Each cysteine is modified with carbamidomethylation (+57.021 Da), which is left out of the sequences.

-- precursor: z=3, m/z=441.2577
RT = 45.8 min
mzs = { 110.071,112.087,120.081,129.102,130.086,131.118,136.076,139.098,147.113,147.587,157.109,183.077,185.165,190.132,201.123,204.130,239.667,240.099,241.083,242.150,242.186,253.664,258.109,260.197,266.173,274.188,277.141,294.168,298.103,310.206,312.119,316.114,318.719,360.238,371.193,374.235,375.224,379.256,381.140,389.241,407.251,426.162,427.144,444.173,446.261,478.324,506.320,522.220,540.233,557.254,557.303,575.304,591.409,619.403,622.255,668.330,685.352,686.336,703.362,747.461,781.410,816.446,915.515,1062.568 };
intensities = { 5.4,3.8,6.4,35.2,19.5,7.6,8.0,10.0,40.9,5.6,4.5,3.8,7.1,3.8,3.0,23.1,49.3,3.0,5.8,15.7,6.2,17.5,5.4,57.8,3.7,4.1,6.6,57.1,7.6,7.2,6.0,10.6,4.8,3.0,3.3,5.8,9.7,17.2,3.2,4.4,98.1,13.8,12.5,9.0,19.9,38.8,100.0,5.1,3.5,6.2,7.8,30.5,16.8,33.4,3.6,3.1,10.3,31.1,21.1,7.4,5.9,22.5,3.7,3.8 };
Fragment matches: {"147.113": "y1", "260.197": "y2", "375.224": "y3", "446.261": "y4", "575.304": "y5", "703.362": "y6", "816.446": "y7", "915.515": "y8", "294.168": "b2", "147.587": "b2^2", "407.251": "b3", "204.130": "b3^2", "506.320": "b4", "253.664": "b4^2", "619.403": "b5", "310.206": "b5^2", "747.461": "b6", "374.235": "b6^2", "1062.568": "b9", "129.102": "y1-H2O", "130.086": "y1-NH3", "242.186": "y2-H2O", "685.352": "y6-H2O", "686.336": "y6-NH3", "277.141": "b2-NH3", "389.241": "b3-H2O", "266.173": "a2", "379.256": "a3", "478.324": "a4", "591.409": "a5", "240.099": "int. QE-H2O", "242.150": "int. LQ", "258.109": "int. QE", "298.103": "int. EAD-H2O", "316.114": "int. EAD", "371.193": "int. LQE", "444.173": "int. QEAD", "110.071": "immonium H", "112.087": "immonium R-NH3"}
Sequences that fit:
1. RHLVLQEADLK | 0.99
PTMs: none
Chemical formula: C58H100N18O17
Explained intensity: 81%
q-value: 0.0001
Source protein: TIM barrel protein (GQ588_05745, A0A857DIL8)
Species: Dehalobacter restrictus
Residues whose order the peaks leave open: R1-H2

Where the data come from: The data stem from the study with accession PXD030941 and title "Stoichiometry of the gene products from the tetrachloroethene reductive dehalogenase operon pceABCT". The origin of the sample is Dehalobacter restrictus. The protein sample was treated with trypsin for digestion. Acquired on Orbitrap Exploris 480 with HCD.